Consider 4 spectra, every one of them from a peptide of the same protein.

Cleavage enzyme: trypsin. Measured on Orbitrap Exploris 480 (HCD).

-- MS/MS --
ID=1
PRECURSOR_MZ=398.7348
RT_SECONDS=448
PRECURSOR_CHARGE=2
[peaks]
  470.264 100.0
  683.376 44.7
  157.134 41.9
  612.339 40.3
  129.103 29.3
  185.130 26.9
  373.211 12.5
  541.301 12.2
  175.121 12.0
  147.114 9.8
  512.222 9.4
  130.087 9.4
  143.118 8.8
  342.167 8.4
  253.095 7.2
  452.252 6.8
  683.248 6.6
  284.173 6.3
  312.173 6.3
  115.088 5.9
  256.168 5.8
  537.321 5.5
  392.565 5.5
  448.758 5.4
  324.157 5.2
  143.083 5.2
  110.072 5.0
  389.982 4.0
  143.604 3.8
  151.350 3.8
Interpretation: IAAAPPEK (99%)
Assigned peaks: int AA-CO 115.088; y1-H2O 129.103; y1-NH3 130.087; int AA 143.083; y1 147.114; a2 157.134; b2 185.130; b3 256.168; int PPE 324.157; y3 373.211; y4-H2O 452.252; y4 470.264; y5 541.301; y6 612.339; y7 683.376

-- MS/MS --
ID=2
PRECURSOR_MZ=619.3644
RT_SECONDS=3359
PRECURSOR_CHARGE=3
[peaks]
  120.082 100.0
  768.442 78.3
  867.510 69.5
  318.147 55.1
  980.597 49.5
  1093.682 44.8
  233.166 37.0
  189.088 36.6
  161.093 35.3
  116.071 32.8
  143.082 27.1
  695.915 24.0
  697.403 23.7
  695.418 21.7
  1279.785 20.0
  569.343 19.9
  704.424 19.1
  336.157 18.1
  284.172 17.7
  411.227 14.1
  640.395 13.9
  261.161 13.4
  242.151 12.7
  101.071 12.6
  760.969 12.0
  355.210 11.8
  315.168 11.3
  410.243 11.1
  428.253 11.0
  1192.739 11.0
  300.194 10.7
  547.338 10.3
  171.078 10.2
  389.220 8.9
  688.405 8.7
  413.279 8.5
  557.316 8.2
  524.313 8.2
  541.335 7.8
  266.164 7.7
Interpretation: STFIQSVLLVAQTLAHK (99%)
Assigned peaks: immonium Q 101.071; immonium F 120.082; a2 161.093; b2-H2O 171.078; b2 189.088; int FI-CO 233.166; int IQ 242.151; int FI 261.161; y2-H2O 266.164; y2 284.172; int SVL 300.194; int QSV 315.168; b3-H2O 318.147; b3 336.157; y3 355.210; int FIQ 389.220; int SVLL 413.279; int IQSV 428.253; y10²⁺ 547.338; y5 569.343; y12²⁺ 640.395; y13-H2O²⁺ 695.418; y13-NH3²⁺ 695.915; y6 697.403; y13²⁺ 704.424; y14²⁺ 760.969; y7 768.442; y8 867.510; y9 980.597; y10 1093.682; y11 1192.739; y12 1279.785

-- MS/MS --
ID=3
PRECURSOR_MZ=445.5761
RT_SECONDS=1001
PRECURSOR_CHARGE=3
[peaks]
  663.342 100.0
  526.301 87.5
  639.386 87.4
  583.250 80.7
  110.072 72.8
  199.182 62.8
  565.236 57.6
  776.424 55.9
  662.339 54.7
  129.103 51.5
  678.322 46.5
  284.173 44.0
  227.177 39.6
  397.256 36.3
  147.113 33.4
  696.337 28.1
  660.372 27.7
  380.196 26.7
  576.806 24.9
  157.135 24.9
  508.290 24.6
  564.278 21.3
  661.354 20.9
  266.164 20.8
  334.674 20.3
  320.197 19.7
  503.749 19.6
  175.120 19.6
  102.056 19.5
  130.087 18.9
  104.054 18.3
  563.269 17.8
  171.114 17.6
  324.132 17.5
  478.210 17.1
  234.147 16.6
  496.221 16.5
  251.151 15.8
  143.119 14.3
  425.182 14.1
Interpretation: GEHTASILELHK (99%)
Assigned peaks: immonium E 102.056; immonium H 110.072; y1-H2O 129.103; y1-NH3 130.087; y1 147.113; int IL-CO 199.182; int IL 227.177; int LH 251.151; y2-H2O 266.164; y2 284.173; y5²⁺ 320.197; b3 324.132; int ELH 380.196; y3 397.256; b4 425.182; b5-H2O 478.210; b5 496.221; y4-H2O 508.290; y4 526.301; b6-H2O 565.236; b6 583.250; y5 639.386; b7-H2O 678.322; b7 696.337

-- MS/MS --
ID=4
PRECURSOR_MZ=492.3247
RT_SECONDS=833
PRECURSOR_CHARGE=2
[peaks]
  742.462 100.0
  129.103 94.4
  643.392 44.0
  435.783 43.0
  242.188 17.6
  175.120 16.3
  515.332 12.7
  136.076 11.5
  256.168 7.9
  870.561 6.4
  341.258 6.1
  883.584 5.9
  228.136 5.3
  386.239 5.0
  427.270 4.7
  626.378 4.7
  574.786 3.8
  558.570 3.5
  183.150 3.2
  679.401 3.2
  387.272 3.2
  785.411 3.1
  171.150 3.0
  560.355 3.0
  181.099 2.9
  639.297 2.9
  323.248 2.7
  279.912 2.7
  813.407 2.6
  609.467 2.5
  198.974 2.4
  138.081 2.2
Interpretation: LKVQQVLR (99%)
Assigned peaks: y1 175.120; int VQ 228.136; b2 242.188; b3-H2O 323.248; b3 341.258; y3 387.272; y7-NH3²⁺ 427.270; y7²⁺ 435.783; y4 515.332; y5 643.392; y6 742.462; y7 870.561

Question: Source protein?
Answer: DUF3696 domain-containing protein (C3Y92_05975, A0A4P6HI39, Solidesulfovibrio carbinolicus).

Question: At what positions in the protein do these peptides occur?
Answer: STFIQSVLLVAQTLAHK (36-52), LKVQQVLR (328-335), GEHTASILELHK (414-425), IAAAPPEK (567-574).

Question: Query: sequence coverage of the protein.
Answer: covered=45; length=638 residues; coverage=7%